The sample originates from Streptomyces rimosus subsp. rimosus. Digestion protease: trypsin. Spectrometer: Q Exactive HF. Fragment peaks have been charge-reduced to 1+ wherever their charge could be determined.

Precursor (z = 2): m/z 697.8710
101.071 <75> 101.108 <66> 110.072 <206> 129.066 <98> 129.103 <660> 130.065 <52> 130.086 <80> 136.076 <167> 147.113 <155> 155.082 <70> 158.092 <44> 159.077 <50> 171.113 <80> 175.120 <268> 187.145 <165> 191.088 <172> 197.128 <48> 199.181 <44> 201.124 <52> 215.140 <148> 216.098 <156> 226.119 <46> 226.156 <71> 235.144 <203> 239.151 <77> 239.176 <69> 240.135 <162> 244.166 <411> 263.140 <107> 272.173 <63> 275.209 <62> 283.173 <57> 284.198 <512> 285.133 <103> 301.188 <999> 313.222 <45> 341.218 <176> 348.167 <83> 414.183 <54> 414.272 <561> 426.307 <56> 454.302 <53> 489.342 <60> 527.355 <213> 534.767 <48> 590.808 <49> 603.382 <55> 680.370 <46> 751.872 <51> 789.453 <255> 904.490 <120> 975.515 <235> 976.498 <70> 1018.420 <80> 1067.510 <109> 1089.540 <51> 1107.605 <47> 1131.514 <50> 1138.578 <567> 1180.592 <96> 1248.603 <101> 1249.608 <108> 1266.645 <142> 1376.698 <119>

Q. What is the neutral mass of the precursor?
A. First m/z − 1.00728, then × 2: 1393.727 Da.

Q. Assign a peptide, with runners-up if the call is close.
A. KQYADGELTITR
Estimated probability: 90%

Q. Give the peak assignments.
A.
mz,ion
101.071,Imm-Q
101.108,a1
136.076,Imm-Y
158.092,y1-17
175.120,y1
239.151,b2-18
240.135,b2-17
603.382,y5
789.453,y7
904.490,y8
975.515,y9
1138.578,y10
1248.603,y11-18
1249.608,y11-17
1266.645,y11